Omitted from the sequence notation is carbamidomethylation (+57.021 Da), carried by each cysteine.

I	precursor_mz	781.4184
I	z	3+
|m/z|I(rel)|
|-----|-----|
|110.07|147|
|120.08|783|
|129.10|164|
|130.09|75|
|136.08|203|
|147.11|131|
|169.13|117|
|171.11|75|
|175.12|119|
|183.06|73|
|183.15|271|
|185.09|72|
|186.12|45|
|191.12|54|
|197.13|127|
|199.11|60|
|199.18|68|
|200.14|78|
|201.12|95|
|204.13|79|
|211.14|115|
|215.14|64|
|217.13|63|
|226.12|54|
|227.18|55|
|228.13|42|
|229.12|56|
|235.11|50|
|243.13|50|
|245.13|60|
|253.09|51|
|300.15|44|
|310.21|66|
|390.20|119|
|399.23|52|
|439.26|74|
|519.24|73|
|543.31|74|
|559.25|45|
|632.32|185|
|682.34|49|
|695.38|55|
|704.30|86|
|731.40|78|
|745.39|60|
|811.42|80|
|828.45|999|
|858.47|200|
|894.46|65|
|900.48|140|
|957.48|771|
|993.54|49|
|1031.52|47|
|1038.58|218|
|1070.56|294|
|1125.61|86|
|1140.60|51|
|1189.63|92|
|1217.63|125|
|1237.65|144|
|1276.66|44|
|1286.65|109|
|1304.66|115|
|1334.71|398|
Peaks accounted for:
mz,ion
147.11,y1
390.20,y3
519.24,y4
632.32,y5
731.40,y6
828.45,y7
1038.58,y9
1125.61,y10
243.13,b2
399.23,b3
695.38,b6
957.48,b8
1070.56,b9
1217.63,b10
1304.66,b11
129.10,y1-H2O
130.09,y1-NH3
811.42,y7-NH3
191.12,b3-H2O^2+
1286.65,b11-H2O
215.14,a2
1189.63,a10
1276.66,a11
169.13,int(PV-CO)
183.15,int(PI-CO)
185.09,int(SP)
197.13,int(PV)
201.12,int(DL-CO)
211.14,int(PI)
226.12,int(PQ)
229.12,int(DL)
235.11,int(FS)
310.21,int(IPV)
439.26,int(PVLE)
559.25,int(PQAFD)
682.34,int(PVLENE)
120.08,immonium F
Assignment: IERPQAFDLFSPIPVLENEK
Assignment confidence: firm
Modified residues: none
Formula: C108H168N26O32
Error: +0.7 ppm
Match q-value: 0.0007
Order taken from the database: I1-E2, P4-A6, F7-D8, P12-I13, N18-E19

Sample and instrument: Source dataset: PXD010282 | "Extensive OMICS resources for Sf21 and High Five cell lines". The study covers Spodoptera frugiperda and Trichoplusia ni. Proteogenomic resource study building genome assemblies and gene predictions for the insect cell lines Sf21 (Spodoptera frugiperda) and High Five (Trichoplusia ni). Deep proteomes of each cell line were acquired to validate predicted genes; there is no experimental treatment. The sample: strain: Sf21; material: cells; extract: tryptic peptides, high pH reversed-phase prefractionated; method: MaxQuant Andromeda peak list, HCD FTMS. Digested with trypsin. Multiply charged fragments may be listed at their singly charged m/z, since the data were charge-deconvoluted.